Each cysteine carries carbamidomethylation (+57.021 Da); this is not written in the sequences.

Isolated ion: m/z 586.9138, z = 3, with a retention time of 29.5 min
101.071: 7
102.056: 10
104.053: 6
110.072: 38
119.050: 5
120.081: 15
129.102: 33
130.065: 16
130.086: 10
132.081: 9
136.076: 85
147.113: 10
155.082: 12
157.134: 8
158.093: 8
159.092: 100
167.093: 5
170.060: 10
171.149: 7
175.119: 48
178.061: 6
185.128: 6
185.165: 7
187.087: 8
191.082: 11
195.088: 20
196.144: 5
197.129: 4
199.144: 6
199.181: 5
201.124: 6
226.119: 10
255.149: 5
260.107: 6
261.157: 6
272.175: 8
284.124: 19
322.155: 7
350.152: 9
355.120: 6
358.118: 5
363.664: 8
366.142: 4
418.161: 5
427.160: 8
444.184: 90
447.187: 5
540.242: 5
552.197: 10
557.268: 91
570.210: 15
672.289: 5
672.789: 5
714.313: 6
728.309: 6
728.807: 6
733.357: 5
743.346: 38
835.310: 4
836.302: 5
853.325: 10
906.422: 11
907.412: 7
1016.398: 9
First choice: GHCNTPGEYWLGN(-17.03)DR
Chance of being right: 0.70
Observed mass: 1757.720 Da
Assignments:
159.092 imm W
557.268 y5
444.184 y4
136.076 imm Y
175.119 y1
110.072 imm H
743.346 y6
195.088 b2
284.124 int PGE
570.210 b5
155.082 int PG
102.056 imm E
552.197 b5-H2O
853.325 b8
1016.398 b9
350.152 int YW
158.093 y1-NH3
363.664 y6-NH3^2
322.155 int YW-CO
178.061 b3^2
355.120 b3
540.242 y5-NH3
167.093 a2
447.187 int PGEY
836.302 b8-NH3
418.161 b8-H2O^2
835.310 b8-H2O

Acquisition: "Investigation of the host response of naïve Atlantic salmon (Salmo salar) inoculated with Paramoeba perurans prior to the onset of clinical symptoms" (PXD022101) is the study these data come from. Species of origin: Salmo salar. Conditions of this sample: material: blood serum. Protease used: trypsin. Peptides were fragmented with HCD and the spectra were recorded on Q Exactive.